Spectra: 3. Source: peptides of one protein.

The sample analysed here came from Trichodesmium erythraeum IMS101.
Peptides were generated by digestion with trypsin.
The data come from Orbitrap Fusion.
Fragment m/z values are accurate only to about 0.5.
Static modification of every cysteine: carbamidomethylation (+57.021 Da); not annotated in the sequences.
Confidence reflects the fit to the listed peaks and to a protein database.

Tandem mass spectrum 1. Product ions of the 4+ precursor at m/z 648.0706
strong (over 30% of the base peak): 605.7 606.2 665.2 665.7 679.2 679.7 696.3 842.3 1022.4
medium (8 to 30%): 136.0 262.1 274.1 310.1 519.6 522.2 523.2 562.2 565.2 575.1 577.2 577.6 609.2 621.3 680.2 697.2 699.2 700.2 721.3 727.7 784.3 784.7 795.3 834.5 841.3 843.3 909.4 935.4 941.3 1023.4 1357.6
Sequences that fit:
1. FREEHPELDGFPILNVSSPDYK [99%]
Fragment matches: 136.0 (Y immonium) | 310.1 (y2) | 519.6 (b8++) | 522.2 (y4) | 523.2 (y4 isotope) | 562.2 (b4) | 577.2 (b9++) | 605.7 (b10++) | 609.2 (y5) | 679.2 (b11++) | 696.3 (y6) | 697.2 (y6 isotope) | 699.2 (b5) | 727.7 (b12++) | 784.7 (b13++) | 795.3 (y7) | 841.3 (b14++) | 909.4 (y8) | 1022.4 (y9) | 1023.4 (y9 isotope) | 1357.6 (b11)

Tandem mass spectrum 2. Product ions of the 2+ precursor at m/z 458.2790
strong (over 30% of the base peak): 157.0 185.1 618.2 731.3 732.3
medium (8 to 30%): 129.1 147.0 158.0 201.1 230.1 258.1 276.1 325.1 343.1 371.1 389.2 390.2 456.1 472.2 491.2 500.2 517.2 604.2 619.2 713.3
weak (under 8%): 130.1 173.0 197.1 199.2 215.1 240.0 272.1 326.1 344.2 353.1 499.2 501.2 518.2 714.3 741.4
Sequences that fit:
1. ALLTQLEK [99%]
Fragment matches: 129.1 (y1-H2O) | 147.0 (y1) | 157.0 (a2) | 185.1 (b2) | 258.1 (y2-H2O) | 276.1 (y2) | 371.1 (y3-H2O) | 389.2 (y3) | 499.2 (y4-H2O) | 500.2 (y4-NH3) | 517.2 (y4) | 518.2 (y4 isotope) | 618.2 (y5) | 619.2 (y5 isotope) | 713.3 (y6-H2O) | 731.3 (y6) | 732.3 (y6 isotope) | 741.4 (a7)

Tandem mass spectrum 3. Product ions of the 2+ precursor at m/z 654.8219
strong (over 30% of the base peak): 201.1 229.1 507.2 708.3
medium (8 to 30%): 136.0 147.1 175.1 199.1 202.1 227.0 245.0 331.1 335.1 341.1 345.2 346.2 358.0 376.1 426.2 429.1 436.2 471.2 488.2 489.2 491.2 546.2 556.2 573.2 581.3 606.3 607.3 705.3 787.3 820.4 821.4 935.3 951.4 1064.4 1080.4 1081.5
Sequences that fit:
1. DLEMDVVATSTK [99%]
Fragment matches: 147.1 (y1) | 201.1 (a2) | 229.1 (b2) | 335.1 (y3) | 358.0 (b3) | 436.2 (y4) | 471.2 (b4-H2O) | 489.2 (b4 or y5-H2O) | 507.2 (y5) | 606.3 (y6) | 607.3 (y6 isotope) | 705.3 (y7) | 820.4 (y8) | 951.4 (y9) | 1080.4 (y10)

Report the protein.
Nitrogenase iron-molybdenum cofactor biosynthesis protein NifE (nifEN, Q9KJL7).

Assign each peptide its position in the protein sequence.
DLEMDVVATSTK (345-356), ALLTQLEK (561-568), FREEHPELDGFPILNVSSPDYK (596-617).

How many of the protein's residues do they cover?
The covered part amounts to 42 of 936 residues (4%).